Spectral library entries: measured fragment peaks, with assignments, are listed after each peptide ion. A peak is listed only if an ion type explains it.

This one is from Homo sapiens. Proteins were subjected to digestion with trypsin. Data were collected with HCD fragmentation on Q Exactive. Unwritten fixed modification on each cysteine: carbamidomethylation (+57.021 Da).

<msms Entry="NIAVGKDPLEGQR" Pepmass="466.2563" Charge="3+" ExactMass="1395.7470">
<masses>102.055 175.119 200.139 228.134 360.197 489.238 699.378 814.403</masses>
<heights>0.295 0.599 1.000 0.225 0.250 0.168 0.976 0.152</heights>
<assignment>"E immonium" "y1" "a2" "b2" "y3" "y4" "y6" "y7"</assignment>
</msms>
Confidence: firm